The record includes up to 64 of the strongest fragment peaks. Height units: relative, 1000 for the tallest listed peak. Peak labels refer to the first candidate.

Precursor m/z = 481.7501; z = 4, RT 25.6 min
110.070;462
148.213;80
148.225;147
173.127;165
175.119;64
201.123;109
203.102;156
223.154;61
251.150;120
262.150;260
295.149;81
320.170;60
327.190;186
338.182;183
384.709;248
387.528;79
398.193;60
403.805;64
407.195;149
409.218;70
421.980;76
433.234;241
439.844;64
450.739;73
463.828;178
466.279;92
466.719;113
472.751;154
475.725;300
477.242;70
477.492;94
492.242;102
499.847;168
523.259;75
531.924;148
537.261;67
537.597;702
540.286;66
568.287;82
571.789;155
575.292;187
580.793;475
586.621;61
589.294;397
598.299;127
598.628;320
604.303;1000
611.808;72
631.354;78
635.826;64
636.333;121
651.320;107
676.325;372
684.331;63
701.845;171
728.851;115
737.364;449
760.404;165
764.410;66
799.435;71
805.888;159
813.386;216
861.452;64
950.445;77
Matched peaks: 110.07 is immonium H, 173.13 is a2, 175.12 is y1, 201.12 is b2, 223.15 is int. LH-28, 251.15 is int. LH, 262.15 is y2, 295.15 is y5^2, 320.17 is int. SLH-18, 338.18 is int. SLH, 387.53 is y10^3, 398.19 is y7-18^2, 407.20 is y7^2, 409.22 is int. SLHA, 466.72 is y8-18^2, 475.73 is y8^2, 477.24 is parent-18^4, 477.49 is parent-17^4, 492.24 is y4, 523.26 is y9-18^2, 537.60 is y14^3, 571.79 is y10-18^2, 575.29 is y15^3, 580.79 is y10^2, 589.29 is y5, 604.30 is y16^3, 676.33 is y6, 701.85 is y12^2, 728.85 is y13-17^2, 737.36 is y13^2, 764.41 is b7, 805.89 is y14^2, 813.39 is y7, 861.45 is b8, 950.45 is y8
Suggested sequence: ISLHANQPLHHSPTESR
P(correct): 0.99
PTMs: none
Calculated mass: 1922.9711 Da
Precursor mass error: +0.1 ppm
Matched intensity: 67%
Backbone bonds with an ion: 14 of 16
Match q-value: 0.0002
Observed mass: 1922.971 Da

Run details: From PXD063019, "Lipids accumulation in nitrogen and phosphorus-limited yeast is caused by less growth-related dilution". Species listed for the study: Yarrowia lipolytica and Rhodotorula toruloides. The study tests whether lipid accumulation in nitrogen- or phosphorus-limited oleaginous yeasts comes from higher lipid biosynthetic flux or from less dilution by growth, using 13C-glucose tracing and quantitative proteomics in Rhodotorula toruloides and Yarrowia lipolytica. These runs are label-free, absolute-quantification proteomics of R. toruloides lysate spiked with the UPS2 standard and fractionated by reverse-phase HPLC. Sample conditions: strain: IFO0880; material: cells; method: label-free data-dependent acquisition, Orbitrap Fusion Lumos. Proteolysis: trypsin. Peptide fragmentation: HCD.